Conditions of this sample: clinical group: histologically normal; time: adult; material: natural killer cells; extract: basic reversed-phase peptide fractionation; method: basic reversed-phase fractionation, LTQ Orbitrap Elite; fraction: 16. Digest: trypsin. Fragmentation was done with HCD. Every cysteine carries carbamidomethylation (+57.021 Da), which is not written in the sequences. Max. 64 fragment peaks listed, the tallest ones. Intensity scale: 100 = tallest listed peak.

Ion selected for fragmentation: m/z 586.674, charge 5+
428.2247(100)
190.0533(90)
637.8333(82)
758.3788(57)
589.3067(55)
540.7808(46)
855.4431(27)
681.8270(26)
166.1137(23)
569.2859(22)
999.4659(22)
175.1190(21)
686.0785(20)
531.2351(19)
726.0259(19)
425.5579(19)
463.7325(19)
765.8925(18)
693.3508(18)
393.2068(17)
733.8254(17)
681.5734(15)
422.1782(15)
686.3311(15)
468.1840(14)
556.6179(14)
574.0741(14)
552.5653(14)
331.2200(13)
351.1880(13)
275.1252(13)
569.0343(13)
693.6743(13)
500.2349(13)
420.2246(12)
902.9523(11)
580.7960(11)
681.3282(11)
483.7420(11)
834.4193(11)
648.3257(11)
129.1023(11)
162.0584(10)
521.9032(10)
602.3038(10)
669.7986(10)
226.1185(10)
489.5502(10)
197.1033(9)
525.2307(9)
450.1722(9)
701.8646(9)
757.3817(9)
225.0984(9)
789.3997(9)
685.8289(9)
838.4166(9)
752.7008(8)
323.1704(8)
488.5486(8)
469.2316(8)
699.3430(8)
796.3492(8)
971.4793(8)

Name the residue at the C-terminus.
Arginine, symbol R.

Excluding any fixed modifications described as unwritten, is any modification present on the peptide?
Yes, it carries acetylation on the N-terminus and oxidation on M1.

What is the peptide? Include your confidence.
{"[+42.0106]-M[+15.9949]ENSHPPHHHHQQPPPQPGPSGERR": "99%"}

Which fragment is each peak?
- y1, 175.1190
- y2, 331.2200
- y2(2+), 166.1137
- y6(2+), 351.1880
- y8, 855.4431
- y8(2+), 428.2247
- y10(2+), 540.7808
- y11(2+), 589.3067
- y11(3+), 393.2068
- y12(2+), 637.8333
- y12(3+), 425.5579
- y13(2+), 701.8646
- y14(2+), 765.8925
- y15(2+), 834.4193
- y15(3+), 556.6179
- y16(2+), 902.9523
- y16(3+), 602.3038
- y17(2+), 971.4793
- y18(3+), 693.6743
- y19(3+), 726.0259
- b1, 190.0533
- b13(3+), 552.5653
- y8-NH3, 838.4166
- y9-NH3(2+), 483.7420
- y11-NH3(2+), 580.7960
- y13-NH3(2+), 693.3508
- y14-NH3(2+), 757.3817
- a1, 162.0584
- int SH-CO, 197.1033
- int SH, 225.0984
- int QP, 226.1185
- int HH, 275.1252
- int QPP, 323.1704
- int QPPP, 420.2246
- int ENSH, 468.1840
- int HPPH, 469.2316
- int PGPSGE, 525.2307